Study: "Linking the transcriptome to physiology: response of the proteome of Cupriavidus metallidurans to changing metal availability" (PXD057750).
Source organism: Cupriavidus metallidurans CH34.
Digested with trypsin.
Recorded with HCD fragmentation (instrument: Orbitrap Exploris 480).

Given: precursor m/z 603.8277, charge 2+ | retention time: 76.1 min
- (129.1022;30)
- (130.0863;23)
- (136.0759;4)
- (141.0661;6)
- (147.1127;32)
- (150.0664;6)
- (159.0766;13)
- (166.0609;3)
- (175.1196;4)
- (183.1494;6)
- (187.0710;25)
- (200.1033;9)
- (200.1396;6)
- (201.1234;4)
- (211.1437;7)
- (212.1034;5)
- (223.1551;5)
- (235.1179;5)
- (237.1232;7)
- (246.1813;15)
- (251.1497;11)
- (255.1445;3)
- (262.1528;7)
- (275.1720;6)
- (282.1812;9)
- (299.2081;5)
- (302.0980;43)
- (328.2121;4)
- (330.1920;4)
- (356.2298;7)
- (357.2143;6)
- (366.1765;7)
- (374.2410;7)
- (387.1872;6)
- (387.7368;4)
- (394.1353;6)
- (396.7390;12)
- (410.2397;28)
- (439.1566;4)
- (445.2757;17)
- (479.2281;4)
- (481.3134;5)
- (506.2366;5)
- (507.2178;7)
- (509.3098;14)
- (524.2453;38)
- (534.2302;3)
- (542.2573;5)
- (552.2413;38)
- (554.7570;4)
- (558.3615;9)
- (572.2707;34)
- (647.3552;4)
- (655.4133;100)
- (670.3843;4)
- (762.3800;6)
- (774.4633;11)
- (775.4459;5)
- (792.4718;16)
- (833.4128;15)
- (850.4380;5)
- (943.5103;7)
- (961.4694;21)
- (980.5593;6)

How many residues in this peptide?
It has 11 residues.

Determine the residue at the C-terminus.
The residue is lysine (K).

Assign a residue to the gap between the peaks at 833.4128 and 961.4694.
For a gap of 128.0566, the match is glutamine (Q), with residue mass 128.0586.

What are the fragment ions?
y1 = 147.11; y2 = 246.18; y3 = 374.24; y4 = 445.28; y5 = 558.36; y6 = 655.41; y6²⁺ = 328.21; y7 = 792.47; y7²⁺ = 396.74; b2 = 187.07; b3 = 302.10; b5 = 552.24; b7 = 762.38; b8 = 833.41; b9 = 961.47; y1-H2O = 129.10; y1-NH3 = 130.09; y3-H2O = 356.23; y3-NH3 = 357.21; y7-NH3 = 775.45; b5-H2O = 534.23; a2 = 159.08; a5 = 524.25; int PL-CO = 183.15; int AQ = 200.10; int PL = 211.14; int LH-CO = 223.16; int HP = 235.12; int LH = 251.15; int PLA = 282.18; int DLH = 366.18; int PLAQ = 410.24; int PLAQV = 509.31

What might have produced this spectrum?
* GEDLHPLAQVK	99%

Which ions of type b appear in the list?
b2, b3, b5, b7, b8 and b9.

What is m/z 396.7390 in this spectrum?
m/z 396.7390 represents y7²⁺, namely the last 7 residues (HPLAQVK), charge 2+.

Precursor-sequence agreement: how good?
The m/z should be 603.8275 in theory, so the error is +0.3 ppm.